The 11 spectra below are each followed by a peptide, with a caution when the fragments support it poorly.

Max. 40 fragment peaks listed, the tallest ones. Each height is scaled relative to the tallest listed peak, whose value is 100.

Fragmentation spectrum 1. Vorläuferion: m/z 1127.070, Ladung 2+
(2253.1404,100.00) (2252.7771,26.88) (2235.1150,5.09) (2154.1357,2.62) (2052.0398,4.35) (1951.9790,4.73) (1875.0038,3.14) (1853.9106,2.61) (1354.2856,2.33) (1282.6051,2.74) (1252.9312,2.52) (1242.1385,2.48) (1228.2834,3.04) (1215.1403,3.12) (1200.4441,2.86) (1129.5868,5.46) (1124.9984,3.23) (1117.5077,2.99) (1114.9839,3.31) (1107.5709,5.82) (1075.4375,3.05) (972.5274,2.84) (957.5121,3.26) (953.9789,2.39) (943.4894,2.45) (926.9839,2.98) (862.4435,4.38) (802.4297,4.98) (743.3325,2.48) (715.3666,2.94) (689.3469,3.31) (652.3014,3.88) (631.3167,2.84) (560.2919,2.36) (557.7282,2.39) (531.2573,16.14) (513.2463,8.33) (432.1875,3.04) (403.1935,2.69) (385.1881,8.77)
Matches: {"MAVTQPNSSFFAGILEGELNK": 0.90}
Mods: none | Explained intensity: 19% | Observed mass: 2252.125 Da
Fragment assignments: 385.1881 b4-H2O+, 403.1935 b4+, 513.2463 b5-H2O+, 531.2573 b5+, 689.3469 y6+, 802.4297 y7+, 972.5274 y9+, 1951.9790 y18+

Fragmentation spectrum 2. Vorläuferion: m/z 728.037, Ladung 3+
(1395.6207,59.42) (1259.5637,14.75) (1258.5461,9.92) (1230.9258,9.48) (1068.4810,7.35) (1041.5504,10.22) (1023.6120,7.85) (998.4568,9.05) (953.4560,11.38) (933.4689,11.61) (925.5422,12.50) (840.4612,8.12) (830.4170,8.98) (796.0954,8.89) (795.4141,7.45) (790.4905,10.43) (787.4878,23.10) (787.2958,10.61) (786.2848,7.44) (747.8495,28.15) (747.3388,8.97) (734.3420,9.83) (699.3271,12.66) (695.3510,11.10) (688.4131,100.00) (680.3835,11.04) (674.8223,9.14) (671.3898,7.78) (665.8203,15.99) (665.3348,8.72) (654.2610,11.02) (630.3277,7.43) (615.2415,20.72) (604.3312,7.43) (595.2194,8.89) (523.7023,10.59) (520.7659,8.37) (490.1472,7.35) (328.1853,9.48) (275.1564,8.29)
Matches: {"HMELDC[Carbamidomethyl]PYLVHVPVVAFR": 0.90}
Mods: carbamidomethylation on C6 | Explained intensity: 44% | Observed mass: 2181.089 Da
Fragment assignments: 523.7023 b8++, 671.3898 y6-NH3+, 688.4131 y6+, 747.8495 b12++, 786.2848 b6+, 787.4878 y7+, 1023.6120 y9+, 1258.5461 b10+, 1395.6207 b11+

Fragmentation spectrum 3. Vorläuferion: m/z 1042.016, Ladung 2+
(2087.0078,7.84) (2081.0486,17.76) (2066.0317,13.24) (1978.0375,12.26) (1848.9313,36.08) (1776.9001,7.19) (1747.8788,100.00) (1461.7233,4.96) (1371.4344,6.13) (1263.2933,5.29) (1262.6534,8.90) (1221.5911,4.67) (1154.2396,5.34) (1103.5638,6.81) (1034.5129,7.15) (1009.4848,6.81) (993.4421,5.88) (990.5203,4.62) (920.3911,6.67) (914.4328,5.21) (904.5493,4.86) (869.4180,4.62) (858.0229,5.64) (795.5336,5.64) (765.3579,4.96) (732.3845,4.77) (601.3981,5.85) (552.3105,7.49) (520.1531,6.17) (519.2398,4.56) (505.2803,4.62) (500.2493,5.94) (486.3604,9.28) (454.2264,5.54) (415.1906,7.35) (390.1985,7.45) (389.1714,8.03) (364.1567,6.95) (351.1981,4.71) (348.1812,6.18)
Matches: {"AYTPVSSDDDQGFVDLIIK": 0.90}
Mods: none | Explained intensity: 44% | Observed mass: 2082.017 Da
Fragment assignments: 415.1906 b4-H2O+, 486.3604 y4+, 601.3981 y5+, 904.5493 y8+, 1262.6534 y11+, 1747.8788 y16+, 1848.9313 y17+

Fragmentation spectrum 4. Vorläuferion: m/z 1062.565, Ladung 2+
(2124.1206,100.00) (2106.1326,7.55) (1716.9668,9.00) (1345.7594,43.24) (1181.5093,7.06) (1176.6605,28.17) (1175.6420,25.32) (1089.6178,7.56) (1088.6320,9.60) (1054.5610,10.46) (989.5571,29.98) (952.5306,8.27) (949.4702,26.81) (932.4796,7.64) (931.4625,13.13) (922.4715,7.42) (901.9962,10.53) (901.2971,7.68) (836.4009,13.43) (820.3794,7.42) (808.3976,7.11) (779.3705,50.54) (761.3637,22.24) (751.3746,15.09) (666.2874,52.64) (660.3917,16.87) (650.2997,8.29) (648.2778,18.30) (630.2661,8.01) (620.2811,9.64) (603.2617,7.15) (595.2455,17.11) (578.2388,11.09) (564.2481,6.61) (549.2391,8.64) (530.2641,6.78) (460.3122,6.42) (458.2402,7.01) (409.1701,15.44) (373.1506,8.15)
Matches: {"GYTSWAIGLSVTDIAESILK": 0.99}
Mods: none | Explained intensity: 74% | Observed mass: 2123.115 Da
Fragment assignments: 409.1701 b4+, 458.2402 internal SWAI, 460.3122 y4+, 595.2455 b5+, 648.2778 b6-H2O+, 660.3917 y6+, 666.2874 b6+, 751.3746 a7+, 761.3637 b7-H2O+, 779.3705 b7+, 808.3976 a8+, 836.4009 b8+, 901.9962 y17++, 931.4625 b9-H2O+, 949.4702 b9+, 952.5306 y18++, 989.5571 y9+, 1088.6320 y10+, 1175.6420 y11+, 1345.7594 y13+, 2124.1206 precursor+

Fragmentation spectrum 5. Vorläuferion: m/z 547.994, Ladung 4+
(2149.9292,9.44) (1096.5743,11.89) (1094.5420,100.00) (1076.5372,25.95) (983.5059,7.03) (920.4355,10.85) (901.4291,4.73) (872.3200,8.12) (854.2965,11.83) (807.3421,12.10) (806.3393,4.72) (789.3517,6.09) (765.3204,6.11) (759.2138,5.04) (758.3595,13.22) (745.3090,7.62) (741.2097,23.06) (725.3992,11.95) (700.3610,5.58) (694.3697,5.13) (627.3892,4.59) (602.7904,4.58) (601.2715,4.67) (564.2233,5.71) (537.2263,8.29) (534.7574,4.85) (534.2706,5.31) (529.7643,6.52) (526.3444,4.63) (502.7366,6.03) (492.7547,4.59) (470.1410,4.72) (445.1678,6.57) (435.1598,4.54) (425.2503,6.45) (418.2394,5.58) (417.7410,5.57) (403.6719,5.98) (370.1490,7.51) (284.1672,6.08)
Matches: unknown
Observed mass: 2187.947 Da

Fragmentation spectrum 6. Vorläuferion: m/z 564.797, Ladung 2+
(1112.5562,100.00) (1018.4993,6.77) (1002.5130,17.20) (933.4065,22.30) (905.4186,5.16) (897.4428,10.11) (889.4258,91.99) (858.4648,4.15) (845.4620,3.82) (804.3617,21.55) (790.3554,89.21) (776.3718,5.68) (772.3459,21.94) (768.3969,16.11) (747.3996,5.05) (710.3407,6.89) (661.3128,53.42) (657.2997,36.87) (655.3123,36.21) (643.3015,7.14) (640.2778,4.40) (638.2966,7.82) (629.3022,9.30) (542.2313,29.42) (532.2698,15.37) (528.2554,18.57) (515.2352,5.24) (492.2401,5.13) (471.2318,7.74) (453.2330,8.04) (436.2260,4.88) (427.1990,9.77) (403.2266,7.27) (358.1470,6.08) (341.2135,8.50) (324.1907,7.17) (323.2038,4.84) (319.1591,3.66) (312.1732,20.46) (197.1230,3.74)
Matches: unassigned
Observed mass: 1127.579 Da

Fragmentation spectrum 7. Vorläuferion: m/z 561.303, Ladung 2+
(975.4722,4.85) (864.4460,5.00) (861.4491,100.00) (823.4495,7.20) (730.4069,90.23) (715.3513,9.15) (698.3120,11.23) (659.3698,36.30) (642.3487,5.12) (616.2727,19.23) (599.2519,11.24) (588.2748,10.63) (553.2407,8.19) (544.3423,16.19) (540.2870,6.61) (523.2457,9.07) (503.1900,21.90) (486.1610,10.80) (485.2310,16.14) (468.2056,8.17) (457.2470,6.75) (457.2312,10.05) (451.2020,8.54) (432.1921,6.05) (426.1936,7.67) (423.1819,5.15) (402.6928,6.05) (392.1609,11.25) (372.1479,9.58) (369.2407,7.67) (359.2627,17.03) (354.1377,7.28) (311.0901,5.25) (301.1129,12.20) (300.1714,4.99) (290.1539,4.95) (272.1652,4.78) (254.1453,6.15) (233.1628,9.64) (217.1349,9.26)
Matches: no reliable match
Observed mass: 1120.591 Da

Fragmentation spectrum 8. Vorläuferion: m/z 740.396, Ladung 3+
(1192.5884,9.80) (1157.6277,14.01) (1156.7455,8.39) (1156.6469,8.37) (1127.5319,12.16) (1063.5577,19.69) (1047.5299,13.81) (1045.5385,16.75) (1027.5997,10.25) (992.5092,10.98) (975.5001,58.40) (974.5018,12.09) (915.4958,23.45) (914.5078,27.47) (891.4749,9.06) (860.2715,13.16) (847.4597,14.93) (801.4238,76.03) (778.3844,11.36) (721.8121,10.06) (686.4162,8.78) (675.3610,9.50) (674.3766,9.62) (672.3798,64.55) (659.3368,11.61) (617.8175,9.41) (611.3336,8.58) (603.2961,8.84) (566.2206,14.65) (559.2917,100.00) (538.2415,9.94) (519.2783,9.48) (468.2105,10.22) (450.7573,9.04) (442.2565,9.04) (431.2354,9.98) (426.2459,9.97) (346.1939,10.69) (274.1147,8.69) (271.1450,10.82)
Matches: unidentified
Observed mass: 2218.166 Da

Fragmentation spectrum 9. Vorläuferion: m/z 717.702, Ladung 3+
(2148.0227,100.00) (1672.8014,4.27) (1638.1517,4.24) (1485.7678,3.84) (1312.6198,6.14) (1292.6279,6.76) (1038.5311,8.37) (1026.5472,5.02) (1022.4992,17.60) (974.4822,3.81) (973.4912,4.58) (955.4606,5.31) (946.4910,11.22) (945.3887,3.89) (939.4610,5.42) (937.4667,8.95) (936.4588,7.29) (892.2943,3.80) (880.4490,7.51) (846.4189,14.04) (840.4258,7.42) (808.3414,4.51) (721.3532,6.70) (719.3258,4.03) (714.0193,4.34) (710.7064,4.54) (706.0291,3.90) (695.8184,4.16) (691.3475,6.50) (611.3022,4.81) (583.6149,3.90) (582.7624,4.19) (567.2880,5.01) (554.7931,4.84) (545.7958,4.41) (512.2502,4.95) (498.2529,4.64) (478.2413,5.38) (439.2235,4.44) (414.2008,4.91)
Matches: not identified
Observed mass: 2150.084 Da

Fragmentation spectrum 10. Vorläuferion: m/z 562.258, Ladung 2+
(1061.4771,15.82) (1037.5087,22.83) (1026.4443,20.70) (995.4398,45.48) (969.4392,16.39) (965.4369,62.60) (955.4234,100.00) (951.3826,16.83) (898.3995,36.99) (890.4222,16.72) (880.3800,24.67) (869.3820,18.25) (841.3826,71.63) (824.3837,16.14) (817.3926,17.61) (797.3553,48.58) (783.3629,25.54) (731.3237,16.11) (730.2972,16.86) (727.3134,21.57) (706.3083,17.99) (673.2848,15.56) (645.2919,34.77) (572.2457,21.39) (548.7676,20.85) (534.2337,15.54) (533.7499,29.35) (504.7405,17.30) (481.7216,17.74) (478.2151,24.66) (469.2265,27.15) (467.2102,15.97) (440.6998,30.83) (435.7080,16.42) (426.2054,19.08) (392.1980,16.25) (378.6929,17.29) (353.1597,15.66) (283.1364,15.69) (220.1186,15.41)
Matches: unidentified
Observed mass: 1122.501 Da

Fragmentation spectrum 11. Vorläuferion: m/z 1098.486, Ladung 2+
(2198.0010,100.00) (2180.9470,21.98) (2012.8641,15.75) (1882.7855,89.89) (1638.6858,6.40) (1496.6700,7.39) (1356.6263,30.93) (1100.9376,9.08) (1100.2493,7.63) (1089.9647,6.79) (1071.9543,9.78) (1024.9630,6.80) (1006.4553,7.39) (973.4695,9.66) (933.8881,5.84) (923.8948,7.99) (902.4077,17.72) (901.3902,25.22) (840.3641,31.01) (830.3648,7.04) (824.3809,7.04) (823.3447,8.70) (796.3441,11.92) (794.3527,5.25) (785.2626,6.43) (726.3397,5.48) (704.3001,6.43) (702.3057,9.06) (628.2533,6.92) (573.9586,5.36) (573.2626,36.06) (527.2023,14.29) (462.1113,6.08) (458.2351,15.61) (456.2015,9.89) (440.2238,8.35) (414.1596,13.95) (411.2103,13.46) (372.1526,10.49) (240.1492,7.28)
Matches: {"HDLSLMSHGSQYGMHPDQR": 0.35}
Observed mass: 2194.957 Da
Fragment assignments: 823.3447 y7-NH3+, 840.3641 y7+, 1089.9647 precursor-NH3++, 1356.6263 b12+

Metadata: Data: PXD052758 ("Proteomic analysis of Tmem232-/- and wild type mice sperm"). In terms of species, the sample is from Mus musculus. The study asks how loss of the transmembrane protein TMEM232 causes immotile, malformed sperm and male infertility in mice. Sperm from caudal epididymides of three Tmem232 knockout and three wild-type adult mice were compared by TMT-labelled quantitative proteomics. Peptides were generated by digestion with trypsin. Instrument: timsTOF Pro. Fragment m/z values are singly charged equivalents where a charge could be assigned, and as recorded otherwise.